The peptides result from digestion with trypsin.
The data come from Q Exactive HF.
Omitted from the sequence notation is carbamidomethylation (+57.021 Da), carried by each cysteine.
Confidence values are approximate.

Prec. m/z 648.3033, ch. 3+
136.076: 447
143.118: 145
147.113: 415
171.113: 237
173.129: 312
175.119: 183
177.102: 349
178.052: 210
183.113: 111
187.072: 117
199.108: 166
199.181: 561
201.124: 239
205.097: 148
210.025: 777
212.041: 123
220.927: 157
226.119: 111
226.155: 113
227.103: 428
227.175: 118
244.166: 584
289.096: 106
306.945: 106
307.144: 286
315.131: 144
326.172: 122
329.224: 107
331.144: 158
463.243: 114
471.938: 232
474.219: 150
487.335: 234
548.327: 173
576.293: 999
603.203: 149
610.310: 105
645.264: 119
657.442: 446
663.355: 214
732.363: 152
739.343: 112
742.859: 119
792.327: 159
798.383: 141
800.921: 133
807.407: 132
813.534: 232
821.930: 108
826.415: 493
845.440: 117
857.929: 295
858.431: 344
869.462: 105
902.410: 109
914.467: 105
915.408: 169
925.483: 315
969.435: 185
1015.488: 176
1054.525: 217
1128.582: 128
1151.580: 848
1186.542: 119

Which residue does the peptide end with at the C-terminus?
Lysine, symbol K.

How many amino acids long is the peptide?
16 amino acid residues.

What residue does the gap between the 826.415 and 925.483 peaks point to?
The gap comes to 99.068. The residue that fits is valine (V), residue mass 99.068.

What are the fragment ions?
147.11	y1 +K
307.14	y2 +C
548.33	y4 +KI
663.36	y5 +D
826.42	y6 +Y
925.48	y7 +V
463.24	y7++
1054.53	y8 +E
1151.58	y9 +P
576.29	y9++
742.86	y12++ +DAF
915.41	y15++ +GCQ
171.11	b2 +LG
331.14	b3 +C
645.26	b6 +QDA
798.38	y13-NH3++
143.12	a2
315.13	int. QDA
326.17	int. PEV
136.08	imm(Y)

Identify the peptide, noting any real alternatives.
  LGCQDAFPEVYDKICK (99%)